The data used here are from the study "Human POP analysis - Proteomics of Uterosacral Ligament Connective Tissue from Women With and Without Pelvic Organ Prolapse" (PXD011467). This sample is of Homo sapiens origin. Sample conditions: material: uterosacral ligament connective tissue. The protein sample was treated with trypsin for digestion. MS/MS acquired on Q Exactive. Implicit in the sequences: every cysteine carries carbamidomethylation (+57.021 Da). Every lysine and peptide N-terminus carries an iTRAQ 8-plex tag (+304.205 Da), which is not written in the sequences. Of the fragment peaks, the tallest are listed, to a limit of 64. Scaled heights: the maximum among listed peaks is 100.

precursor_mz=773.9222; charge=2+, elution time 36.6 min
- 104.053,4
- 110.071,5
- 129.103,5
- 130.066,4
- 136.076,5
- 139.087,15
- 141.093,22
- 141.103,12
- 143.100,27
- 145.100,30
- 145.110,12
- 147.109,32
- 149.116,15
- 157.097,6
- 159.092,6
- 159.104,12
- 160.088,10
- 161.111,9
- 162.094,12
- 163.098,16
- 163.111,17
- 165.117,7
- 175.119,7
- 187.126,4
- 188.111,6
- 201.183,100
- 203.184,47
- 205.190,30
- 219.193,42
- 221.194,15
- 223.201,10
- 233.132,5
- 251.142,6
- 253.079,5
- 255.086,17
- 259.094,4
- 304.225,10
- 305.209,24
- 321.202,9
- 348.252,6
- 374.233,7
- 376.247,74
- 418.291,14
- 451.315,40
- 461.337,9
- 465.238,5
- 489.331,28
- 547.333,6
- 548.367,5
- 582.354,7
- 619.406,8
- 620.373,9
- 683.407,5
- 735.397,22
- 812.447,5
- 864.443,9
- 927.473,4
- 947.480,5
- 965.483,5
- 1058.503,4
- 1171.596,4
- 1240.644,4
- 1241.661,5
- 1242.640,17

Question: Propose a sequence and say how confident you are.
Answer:
#1 ALMDETMK (99%)

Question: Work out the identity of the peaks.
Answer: y1 = 451.315, y2 = 582.354, y3 = 683.407, y4 = 812.447, y5 = 927.473, y6 = 1058.503, y7 = 1171.596, b1 = 376.247, b2 = 489.331, b3 = 620.373, b4 = 735.397, b5 = 864.443, b6 = 965.483, b6-H2O = 947.480, a1 = 348.252, a2 = 461.337, M immonium = 104.053, tag ion = 305.209

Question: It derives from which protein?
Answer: Apolipoprotein E (APOE, P02649), residues 80 to 87.

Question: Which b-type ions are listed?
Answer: b1, b2, b3, b4, b5 and b6.